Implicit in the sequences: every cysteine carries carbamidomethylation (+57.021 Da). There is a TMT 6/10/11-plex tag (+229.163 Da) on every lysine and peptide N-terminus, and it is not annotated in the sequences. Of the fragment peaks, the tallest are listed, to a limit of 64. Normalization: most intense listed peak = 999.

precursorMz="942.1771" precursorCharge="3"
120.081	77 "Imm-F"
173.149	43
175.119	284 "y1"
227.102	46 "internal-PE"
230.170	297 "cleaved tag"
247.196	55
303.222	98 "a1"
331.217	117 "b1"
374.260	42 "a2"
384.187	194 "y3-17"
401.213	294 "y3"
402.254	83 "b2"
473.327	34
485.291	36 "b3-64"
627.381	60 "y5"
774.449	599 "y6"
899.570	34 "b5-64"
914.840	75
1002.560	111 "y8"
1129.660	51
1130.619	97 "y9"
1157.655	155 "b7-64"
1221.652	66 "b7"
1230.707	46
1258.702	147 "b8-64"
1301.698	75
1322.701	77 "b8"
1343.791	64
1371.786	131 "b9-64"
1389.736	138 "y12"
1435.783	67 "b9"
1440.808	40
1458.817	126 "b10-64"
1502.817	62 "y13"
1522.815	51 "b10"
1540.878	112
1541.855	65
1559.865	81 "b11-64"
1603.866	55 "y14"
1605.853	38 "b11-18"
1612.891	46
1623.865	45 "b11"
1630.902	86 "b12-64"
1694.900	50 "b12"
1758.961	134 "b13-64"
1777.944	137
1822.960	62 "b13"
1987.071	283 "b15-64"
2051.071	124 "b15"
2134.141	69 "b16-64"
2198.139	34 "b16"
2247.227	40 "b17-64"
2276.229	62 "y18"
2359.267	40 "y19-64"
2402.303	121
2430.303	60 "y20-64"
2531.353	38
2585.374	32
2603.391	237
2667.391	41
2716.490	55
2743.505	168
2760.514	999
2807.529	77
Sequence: TAM(+15.99)GKEETLSTAQLDFLLPER [confident, 99%]
PTMs: oxidation on M3 | Formula: C118[13C]8H208N28[15N]2O40S | Theoretical neutral mass: 2823.5094 Da | Error: +0.0 ppm | Matched intensity: 65% | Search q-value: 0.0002 | Source protein: Threonine--tRNA ligase (thrS, P67584) | Protein's organism: Staphylococcus aureus

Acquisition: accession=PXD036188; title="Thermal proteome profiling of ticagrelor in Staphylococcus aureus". organism=Staphylococcus aureus. Sample details: tmt mix: ticagrelor doses and temperatures (2D thermal proteome profiling). Protease for the digest: trypsin. Acquisition was done on Q Exactive.